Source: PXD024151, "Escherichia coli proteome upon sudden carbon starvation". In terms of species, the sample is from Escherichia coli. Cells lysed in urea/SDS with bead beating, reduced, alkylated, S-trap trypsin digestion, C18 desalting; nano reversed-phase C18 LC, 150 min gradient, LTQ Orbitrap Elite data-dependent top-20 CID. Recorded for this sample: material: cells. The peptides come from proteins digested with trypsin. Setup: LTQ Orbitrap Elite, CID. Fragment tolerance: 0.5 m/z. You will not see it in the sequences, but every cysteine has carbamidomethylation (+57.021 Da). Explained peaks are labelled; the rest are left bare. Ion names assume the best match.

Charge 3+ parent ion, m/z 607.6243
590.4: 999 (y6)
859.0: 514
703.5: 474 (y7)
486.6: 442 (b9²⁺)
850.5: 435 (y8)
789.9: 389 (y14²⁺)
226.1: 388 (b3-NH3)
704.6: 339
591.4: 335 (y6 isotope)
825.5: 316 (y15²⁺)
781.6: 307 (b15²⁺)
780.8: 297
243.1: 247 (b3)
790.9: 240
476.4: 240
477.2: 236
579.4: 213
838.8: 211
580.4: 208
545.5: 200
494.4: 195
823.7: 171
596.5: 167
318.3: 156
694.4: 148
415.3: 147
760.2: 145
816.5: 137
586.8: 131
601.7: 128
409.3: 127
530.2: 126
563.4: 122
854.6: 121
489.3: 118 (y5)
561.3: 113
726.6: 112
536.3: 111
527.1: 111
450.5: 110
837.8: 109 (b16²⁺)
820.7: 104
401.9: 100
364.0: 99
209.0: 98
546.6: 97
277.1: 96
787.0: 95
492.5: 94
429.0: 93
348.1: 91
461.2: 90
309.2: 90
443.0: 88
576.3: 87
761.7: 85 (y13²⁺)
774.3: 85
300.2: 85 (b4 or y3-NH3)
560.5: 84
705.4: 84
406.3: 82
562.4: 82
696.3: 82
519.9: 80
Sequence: NGAGIENYNFITTAGLK with a calcium ion in place of two protons (+37.947 Da) (unlocalised)
Confidence in the match: 90%
Species: Escherichia coli